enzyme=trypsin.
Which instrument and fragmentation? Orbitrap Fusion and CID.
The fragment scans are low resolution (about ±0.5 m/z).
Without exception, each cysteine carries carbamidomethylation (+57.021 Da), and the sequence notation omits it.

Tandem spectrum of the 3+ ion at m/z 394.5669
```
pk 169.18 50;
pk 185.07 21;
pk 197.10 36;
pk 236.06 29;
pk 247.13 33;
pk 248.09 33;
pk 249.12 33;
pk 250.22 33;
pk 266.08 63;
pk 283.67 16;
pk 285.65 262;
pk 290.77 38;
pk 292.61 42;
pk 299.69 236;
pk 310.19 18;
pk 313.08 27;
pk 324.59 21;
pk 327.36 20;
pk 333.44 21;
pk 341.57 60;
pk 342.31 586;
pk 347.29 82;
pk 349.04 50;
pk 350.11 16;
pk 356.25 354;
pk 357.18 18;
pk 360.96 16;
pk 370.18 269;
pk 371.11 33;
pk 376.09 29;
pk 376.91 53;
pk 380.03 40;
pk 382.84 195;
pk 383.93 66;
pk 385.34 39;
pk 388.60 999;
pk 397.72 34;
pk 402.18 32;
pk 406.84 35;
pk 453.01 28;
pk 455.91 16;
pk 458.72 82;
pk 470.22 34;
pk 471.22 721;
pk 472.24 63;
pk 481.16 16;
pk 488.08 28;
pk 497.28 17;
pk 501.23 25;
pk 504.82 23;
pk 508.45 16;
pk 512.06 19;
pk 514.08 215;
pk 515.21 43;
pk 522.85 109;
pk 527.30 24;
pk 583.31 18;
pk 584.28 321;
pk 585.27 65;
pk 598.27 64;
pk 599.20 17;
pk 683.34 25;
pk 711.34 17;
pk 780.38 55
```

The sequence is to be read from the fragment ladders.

The precursor has m/z 394.5669 and charge 3+, which gives a neutral mass of 1180.679 Da.

Here is the y series, read from the C-terminus and starting from water plus a proton (19.018):
y 185.07: +166.05 = an unread stretch
y 313.08: +128.01 = K/Q
y 370.18: +57.10 = G
y 471.22: +101.04 = T
y 584.28: +113.06 = L/I
y 683.34: +99.06 = V
y 780.38: +97.04 = P
Taking the last y ion from MH+ leaves 401.31 = an unread stretch

The b ions, taken from the N-terminus, build up from a proton (1.007):
b2 266.08: +265.07 = a gap, perhaps H + K/Q
b 402.18: +136.10 = an unread stretch
b 598.27: +196.09 = a gap, perhaps P + V

Putting the steps together: <265.07><136.10>PVLTG(K/Q)<166.05>. This is not a full sequence. Read L as L or I.

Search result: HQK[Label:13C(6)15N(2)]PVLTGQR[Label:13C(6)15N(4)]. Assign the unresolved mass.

Gap 265.07 -> HQ (265.117)
Gap 136.10 -> K[Label:13C(6)15N(2)] (136.109)
Gap 166.05 -> R[Label:13C(6)15N(4)] (166.109)
The peptide's calculated mass is 1180.680 Da.

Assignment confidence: 0.99
Matched peaks: 185.07 y1+, 313.08 y2+, 370.18 y3+, 471.22 y4+, 584.28 y5+, 292.61 y5++, 683.34 y6+, 342.31 y6++, 780.38 y7+, 458.72 y8++, 522.85 y9++, 266.08 b2+, 402.18 b3+, 598.27 b5+, 299.69 b5++, 356.25 b6++, 406.84 b7++, 248.09 b2-H2O+, 347.29 b6-H2O++, 514.08 y9-H2O++ or y9-NH3++, 388.60 precursor-H2O+++, 371.11 y3+ 13C, 472.24 y4+ 13C, 585.27 y5+ 13C, 599.20 b5+ 13C